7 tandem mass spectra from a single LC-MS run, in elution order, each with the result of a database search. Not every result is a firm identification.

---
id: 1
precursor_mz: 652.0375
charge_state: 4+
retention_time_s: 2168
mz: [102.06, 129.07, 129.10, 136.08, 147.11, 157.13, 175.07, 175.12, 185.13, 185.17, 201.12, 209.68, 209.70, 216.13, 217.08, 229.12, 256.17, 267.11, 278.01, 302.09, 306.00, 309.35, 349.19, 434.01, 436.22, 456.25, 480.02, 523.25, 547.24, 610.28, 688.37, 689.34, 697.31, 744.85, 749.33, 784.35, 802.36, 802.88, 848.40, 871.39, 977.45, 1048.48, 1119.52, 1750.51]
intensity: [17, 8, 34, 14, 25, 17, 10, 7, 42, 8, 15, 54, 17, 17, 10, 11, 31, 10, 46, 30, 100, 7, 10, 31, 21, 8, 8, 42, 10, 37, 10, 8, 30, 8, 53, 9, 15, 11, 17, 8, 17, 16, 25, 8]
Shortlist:
- SKIIMDPEKSEDDDESSSSSSSSR with an M+2 precursor: 0.90
Elemental formula: C101H167N29O49S
Matched intensity: 24%
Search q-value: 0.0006
Labelled peaks:
102.06 → imm. E
175.12 → y1
216.13 → b2
349.19 → y3
436.22 → y4
523.25 → y5
610.28 → y6
688.37 → b6
697.31 → y7
744.85 → b13^2
784.35 → y8
802.36 → b14^2

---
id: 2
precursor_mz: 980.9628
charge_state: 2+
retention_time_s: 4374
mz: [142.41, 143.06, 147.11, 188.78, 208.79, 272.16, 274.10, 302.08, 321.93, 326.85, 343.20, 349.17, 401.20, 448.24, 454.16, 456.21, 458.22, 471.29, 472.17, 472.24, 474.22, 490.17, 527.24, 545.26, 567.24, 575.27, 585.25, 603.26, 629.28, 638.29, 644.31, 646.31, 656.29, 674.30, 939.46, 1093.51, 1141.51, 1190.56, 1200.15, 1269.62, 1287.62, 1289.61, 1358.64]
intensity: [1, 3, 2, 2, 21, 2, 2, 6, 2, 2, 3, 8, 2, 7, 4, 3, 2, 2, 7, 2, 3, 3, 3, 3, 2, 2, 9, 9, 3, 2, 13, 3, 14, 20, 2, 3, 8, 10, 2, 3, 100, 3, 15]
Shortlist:
- ESDTGLAPPSQW(+15.99)DLVSDK: 0.35
Labelled peaks:
147.11 → y1
272.16 → int. TGL
274.10 → int. DTG
343.20 → int. TGLA
349.17 → y3
448.24 → y4
472.17 → b5-H2O
490.17 → b5
575.27 → a6
585.25 → b6-H2O
603.26 → b6
644.31 → y11^2
646.31 → a7
656.29 → b7-H2O
674.30 → b7
1093.51 → y9
1190.56 → y10
1269.62 → y11-H2O
1287.62 → y11
1358.64 → y12

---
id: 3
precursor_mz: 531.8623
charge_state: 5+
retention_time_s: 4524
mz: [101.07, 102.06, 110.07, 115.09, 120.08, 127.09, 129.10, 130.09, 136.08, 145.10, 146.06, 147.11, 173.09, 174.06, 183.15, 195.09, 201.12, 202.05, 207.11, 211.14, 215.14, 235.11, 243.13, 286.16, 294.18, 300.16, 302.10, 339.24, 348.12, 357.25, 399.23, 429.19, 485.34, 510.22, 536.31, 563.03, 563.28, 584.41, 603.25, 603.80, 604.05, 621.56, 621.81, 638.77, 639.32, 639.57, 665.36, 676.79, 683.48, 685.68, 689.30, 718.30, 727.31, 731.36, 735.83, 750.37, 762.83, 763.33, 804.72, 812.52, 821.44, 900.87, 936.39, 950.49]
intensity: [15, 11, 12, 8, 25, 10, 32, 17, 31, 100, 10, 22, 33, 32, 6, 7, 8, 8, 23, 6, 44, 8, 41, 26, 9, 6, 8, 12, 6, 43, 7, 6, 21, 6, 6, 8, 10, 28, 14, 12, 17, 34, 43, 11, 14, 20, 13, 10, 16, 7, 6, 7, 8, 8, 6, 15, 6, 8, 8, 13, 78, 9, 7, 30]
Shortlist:
- TAAYGHFGRDDADFTW(+31.99)EVVKPLK: 0.85
Elemental formula: C121H175N31O37
Mass error: -0.5 ppm
Matched intensity: 43%
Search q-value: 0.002
Labelled peaks:
102.06 → imm. E
110.07 → imm. H
120.08 → imm. F
129.10 → y1-H2O
130.09 → y1-NH3
136.08 → imm. Y
145.10 → a2
147.11 → y1
173.09 → b2
302.10 → int. DDA
339.24 → y3-H2O
357.25 → y3
429.19 → int. AYGH
485.34 → y4
584.41 → y5
683.48 → y6
685.68 → y17^3
689.30 → b13^2
731.36 → y18^3
750.37 → y19^3
762.83 → b14^2
804.72 → y20^3
812.52 → y7

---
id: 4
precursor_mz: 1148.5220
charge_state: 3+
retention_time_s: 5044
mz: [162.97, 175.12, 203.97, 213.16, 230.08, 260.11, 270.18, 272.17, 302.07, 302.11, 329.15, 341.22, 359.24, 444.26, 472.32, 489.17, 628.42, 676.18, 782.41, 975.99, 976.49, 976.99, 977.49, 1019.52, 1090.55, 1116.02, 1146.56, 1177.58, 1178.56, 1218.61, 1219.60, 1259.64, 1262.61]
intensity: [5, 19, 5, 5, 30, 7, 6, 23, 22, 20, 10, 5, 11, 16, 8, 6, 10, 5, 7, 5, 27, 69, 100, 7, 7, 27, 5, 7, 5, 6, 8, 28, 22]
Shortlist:
- DNVC(+57.02)VAGDALHPMTPDIGQGGC(+57.02)SAM(+15.99)EDGVILAR with an M+1 precursor: 0.90
Elemental formula: C140H228N42O51S4
Matched intensity: 22%
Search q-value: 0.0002
Labelled peaks:
175.12 → y1
230.08 → b2
270.18 → int. GVI
329.15 → b3
359.24 → y3
472.32 → y4
489.17 → b4
628.42 → y6
1019.52 → y9
1090.55 → y10
1177.58 → y11

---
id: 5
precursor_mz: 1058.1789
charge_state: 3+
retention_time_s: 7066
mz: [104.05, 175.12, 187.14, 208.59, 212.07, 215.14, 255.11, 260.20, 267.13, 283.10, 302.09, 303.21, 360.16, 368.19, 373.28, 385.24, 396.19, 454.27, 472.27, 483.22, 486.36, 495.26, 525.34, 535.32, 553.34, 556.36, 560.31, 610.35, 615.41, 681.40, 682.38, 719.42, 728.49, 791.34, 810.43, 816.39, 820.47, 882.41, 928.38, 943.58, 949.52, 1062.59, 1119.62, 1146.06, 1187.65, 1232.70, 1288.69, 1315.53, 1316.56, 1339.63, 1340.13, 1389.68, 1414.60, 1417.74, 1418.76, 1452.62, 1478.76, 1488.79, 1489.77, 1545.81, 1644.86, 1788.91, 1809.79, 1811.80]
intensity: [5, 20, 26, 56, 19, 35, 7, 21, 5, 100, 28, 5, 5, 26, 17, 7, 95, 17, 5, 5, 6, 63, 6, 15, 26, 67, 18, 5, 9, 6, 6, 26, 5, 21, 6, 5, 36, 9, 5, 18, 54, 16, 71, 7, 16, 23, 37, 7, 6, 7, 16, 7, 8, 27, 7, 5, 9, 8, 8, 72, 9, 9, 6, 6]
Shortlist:
- N(-17.03)NAIVC(+57.02)NIGHFDNEIDMLGLETYPGVKR: 0.35
- NN(-17.03)AIVC(+57.02)NIGHFDNEIDMLGLETYPGVKR: 0.35
Labelled peaks for the leading candidate:
104.05 → imm. M
175.12 → y1
212.07 → b2
255.11 → a3
283.10 → b3
303.21 → y2
360.16 → int. IDM
368.19 → a4
396.19 → b4
495.26 → b5
556.36 → y5
560.31 → y10^2
682.38 → y12^2
719.42 → y6
791.34 → b14^2
820.47 → y7
882.41 → b8
949.52 → y8
1062.59 → y9
1119.62 → y10
1146.06 → y20^2
1232.70 → y11
1339.63 → y23^2
1340.13 → y23^2 M+1
1452.62 → b13
1478.76 → y13
1809.79 → b16

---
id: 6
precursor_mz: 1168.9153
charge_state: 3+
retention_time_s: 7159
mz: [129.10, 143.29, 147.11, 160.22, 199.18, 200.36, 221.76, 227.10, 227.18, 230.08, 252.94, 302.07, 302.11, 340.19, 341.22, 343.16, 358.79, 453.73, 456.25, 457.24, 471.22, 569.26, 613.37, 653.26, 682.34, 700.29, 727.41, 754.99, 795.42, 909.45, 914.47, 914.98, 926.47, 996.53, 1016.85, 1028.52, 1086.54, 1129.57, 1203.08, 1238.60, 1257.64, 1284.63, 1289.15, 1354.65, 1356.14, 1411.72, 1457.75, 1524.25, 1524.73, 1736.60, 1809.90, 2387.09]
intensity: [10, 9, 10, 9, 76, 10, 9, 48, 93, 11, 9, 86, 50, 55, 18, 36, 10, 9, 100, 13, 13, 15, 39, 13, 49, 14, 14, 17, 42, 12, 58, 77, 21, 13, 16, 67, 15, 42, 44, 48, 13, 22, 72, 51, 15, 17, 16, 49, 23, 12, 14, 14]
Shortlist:
- ILNDPELMTAFSDPEVMAALQDVM(+15.99)KNPANLAK with an M+2 precursor: 0.45
- ILNDPELMTAFSDPEVM(+15.99)AALQDVMKNPANLAK with an M+2 precursor: 0.45
Labelled peaks for the leading candidate:
129.10 → y1-H2O
147.11 → y1
199.18 → a2
227.10 → int. PE
227.18 → b2
230.08 → int. ND
340.19 → int. PEL
341.22 → b3
343.16 → int. LND
456.25 → b4
613.37 → y6
682.34 → b6
727.41 → y7
795.42 → b7
909.45 → b8-NH3
926.47 → b8
1028.52 → y19^2
1129.57 → y21^2
1203.08 → y22^2
1238.60 → y23^2
1289.15 → y24^2
1354.65 → y25^2
1524.25 → y28^2

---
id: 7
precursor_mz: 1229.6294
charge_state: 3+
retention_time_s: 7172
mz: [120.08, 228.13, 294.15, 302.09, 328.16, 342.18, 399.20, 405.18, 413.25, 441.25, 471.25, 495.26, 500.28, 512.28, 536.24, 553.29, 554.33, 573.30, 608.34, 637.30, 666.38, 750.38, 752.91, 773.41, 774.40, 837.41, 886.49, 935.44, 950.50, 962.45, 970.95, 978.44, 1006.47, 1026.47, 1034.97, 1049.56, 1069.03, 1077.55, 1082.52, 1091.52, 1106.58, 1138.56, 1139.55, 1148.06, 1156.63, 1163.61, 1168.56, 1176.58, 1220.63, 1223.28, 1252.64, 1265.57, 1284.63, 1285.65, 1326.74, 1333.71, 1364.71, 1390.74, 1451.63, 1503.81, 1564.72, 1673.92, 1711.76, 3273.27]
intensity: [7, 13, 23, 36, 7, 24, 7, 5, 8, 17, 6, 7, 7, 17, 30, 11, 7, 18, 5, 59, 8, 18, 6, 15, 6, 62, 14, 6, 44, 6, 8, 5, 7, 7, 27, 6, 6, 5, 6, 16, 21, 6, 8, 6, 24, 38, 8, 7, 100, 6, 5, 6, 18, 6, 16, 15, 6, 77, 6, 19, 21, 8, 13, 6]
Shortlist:
- INNVALGC(+57.02)GHDNEGLFTGAAGLLGLGGGVLSITNQM(+15.99)K with an M+2 precursor: 0.99
Elemental formula: C157H258N46O52S2
Matched intensity: 80%
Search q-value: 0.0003
Labelled peaks:
120.08 → imm. F
228.13 → b2
294.15 → y2
328.16 → int. NNV
342.18 → b3
399.20 → int. NNVA
405.18 → y3-NH3
413.25 → a4
441.25 → b4
495.26 → b5-NH3
512.28 → b5
536.24 → y4
573.30 → y11-H2O^2
608.34 → b6-NH3
637.30 → y5
750.38 → y6
837.41 → y7
935.44 → b18^2
950.50 → y8
970.95 → b19^2
1006.47 → b20^2
1026.47 → b21-NH3^2
1034.97 → b21^2
1049.56 → y9
1082.52 → b22-H2O^2
1091.52 → b22^2
1106.58 → y10
1139.55 → b23-NH3^2
1148.06 → b23^2
1156.63 → y12-CH4SO
1163.61 → y11
1176.58 → b24^2
1220.63 → y12
1223.28 → parent-NH3^3
1265.57 → b12
1326.74 → y14-CH4SO
1333.71 → y13
1390.74 → y14
1451.63 → b14
1503.81 → y15
1564.72 → b15
1673.92 → y17

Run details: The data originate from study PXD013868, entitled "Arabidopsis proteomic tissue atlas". The sample was prepared from Arabidopsis thaliana. Sample details: strain: Columbia-0; genotype: wild type. Digestion protease: trypsin. Mass spectrometer: Q Exactive HF. Fragmentation method: HCD.